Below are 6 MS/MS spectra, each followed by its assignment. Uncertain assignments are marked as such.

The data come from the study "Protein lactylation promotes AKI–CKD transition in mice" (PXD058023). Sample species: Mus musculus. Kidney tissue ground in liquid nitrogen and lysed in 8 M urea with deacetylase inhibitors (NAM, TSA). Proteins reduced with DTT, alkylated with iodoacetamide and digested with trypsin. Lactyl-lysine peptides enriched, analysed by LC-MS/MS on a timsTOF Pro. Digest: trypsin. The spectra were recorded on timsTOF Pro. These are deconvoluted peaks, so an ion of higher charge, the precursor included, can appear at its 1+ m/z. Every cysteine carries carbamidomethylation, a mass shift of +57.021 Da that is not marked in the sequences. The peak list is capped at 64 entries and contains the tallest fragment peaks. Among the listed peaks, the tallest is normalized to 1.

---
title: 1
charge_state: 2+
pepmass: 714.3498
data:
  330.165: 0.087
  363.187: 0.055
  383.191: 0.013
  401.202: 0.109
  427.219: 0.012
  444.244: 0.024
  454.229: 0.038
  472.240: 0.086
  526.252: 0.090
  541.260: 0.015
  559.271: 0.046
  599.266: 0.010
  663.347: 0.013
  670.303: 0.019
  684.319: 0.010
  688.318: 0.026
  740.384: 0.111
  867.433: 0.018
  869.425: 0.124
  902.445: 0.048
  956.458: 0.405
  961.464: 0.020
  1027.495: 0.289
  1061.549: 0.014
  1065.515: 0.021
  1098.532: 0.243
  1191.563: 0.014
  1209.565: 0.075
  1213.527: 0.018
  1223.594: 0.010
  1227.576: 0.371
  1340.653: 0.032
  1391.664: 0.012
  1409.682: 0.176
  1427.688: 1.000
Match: SLEAASEK(+86.04)YSEK, high
Ion assignments:
ion	m/z
y3	363.19
y4	526.25
y5	740.38
y6	869.43
y7	956.46
y8	1027.50
y9	1098.53
y10	1227.58
y11	1340.65
b3	330.17
b4	401.20
b5	472.24
b6	559.27
b7	688.32
b8	902.45
b9	1065.52
y10-H2O	1209.57
b4-H2O	383.19
b5-H2O	454.23
b6-H2O	541.26
b7-H2O	670.30
a5	444.24
parent	1427.69

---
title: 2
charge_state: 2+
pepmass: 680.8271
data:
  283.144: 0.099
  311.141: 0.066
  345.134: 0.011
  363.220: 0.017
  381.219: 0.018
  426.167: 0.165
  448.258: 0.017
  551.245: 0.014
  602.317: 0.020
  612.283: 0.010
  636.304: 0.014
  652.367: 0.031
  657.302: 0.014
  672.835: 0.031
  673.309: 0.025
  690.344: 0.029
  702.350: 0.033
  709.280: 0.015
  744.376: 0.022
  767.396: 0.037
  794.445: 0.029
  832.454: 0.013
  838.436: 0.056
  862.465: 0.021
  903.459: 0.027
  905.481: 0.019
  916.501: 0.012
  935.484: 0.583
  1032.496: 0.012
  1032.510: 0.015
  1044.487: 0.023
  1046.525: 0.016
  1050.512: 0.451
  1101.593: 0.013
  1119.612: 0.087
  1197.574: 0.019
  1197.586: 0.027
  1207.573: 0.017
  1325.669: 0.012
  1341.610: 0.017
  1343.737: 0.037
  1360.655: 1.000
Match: YFDPAN(+0.98)GK(+86.04)FSK, very low
Ion assignments:
ion	m/z
y3	381.22
y5	652.37
y6	767.40
y7	838.44
y8	935.48
y9	1050.51
y10	1197.57
b2	311.14
b3	426.17
b6	709.28
y9-H2O	1032.50
a2	283.14
PAN(+0.98)GK(+86.04)F internal	702.35

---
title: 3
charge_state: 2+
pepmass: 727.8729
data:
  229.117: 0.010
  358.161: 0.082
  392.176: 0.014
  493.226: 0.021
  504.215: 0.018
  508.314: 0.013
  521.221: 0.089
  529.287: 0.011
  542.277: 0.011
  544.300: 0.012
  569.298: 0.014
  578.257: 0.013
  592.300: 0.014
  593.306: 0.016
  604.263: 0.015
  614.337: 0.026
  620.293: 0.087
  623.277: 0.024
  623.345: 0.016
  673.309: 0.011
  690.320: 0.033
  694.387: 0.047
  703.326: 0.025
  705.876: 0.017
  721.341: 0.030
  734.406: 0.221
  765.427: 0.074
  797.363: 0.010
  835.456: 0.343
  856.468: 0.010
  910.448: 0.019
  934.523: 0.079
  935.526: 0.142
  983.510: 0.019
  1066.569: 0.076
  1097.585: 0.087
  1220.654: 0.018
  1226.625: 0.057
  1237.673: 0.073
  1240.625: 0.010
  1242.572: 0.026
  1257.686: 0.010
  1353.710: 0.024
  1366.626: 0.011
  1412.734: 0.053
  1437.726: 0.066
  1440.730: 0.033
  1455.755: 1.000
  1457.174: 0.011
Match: VEEYVTPEK(+86.04)FK, high
Ion assignments:
ion	m/z
y3	508.31
y5	734.41
y6	835.46
y7	934.52
y8	1097.59
y9	1226.63
b2	229.12
b3	358.16
b4	521.22
b5	620.29
b6	721.34
b6-H2O	703.33
a4	493.23
a5	592.30
TPEK(+86.04) internal	542.28

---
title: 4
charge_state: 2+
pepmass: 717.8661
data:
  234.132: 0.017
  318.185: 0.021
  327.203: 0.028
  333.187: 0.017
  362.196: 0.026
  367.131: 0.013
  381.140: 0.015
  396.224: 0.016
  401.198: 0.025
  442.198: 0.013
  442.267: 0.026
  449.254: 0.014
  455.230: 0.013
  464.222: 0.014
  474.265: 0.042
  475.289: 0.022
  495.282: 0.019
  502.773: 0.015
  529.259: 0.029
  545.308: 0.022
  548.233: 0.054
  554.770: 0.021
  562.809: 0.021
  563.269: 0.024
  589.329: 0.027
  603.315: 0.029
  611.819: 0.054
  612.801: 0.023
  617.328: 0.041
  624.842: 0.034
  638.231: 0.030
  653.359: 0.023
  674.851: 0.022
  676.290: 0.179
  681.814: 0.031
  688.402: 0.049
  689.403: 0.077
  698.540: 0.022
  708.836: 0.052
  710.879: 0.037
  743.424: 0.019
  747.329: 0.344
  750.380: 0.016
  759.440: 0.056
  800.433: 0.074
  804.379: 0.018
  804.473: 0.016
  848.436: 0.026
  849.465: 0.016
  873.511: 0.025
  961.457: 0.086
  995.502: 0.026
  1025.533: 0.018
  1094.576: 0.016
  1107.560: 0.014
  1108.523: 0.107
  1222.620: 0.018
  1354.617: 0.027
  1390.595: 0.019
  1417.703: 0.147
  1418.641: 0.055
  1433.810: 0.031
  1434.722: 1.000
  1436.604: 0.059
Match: VNIFK(+86.04)AGADEER, low
Ion assignments:
ion	m/z
y4	548.23
y6	676.29
y7	747.33
y8	961.46
y9	1108.52
y9++	554.77
b3	327.20
b4	474.27
b5	688.40
b6	759.44
parent	1434.72
IFK(+86.04) internal	475.29

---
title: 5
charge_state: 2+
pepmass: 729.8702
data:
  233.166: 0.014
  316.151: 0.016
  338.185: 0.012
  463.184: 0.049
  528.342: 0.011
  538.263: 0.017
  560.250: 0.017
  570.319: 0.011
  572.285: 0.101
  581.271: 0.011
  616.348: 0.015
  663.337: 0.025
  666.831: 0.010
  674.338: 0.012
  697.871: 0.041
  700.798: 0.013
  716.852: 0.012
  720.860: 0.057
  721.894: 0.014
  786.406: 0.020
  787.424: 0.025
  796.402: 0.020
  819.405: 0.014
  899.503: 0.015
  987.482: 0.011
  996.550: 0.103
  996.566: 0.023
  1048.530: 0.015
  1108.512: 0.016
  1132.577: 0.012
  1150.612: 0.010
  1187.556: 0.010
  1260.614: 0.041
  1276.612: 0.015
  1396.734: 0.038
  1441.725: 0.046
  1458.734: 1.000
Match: LSDM(+15.99)PLK(+86.04)SFYR, high
Ion assignments:
ion	m/z
y2	338.19
y4	572.29
y5	786.41
y6	899.50
y7	996.55
b3	316.15
b4	463.18
b5	560.25
parent-CH4SO++	697.87
parent-H2O++	720.86
parent	1458.73

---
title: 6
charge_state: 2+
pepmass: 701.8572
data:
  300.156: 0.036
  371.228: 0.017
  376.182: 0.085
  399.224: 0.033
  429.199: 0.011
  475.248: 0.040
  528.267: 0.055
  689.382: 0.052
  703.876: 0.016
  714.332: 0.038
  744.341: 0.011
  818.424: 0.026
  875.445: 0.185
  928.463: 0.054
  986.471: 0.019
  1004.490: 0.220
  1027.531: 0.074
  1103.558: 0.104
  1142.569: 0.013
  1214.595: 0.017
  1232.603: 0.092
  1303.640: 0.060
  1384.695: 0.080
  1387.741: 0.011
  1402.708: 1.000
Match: VAEVEGEK(+86.04)VDNK, high
Ion assignments:
ion	m/z
y3	376.18
y4	475.25
y5	689.38
y6	818.42
y7	875.45
y8	1004.49
y9	1103.56
y10	1232.60
y11	1303.64
b3	300.16
b4	399.22
b5	528.27
b7	714.33
b8	928.46
b9	1027.53
y8-H2O	986.47
y10-H2O	1214.60
a4	371.23
parent	1402.71
AEVE internal	429.20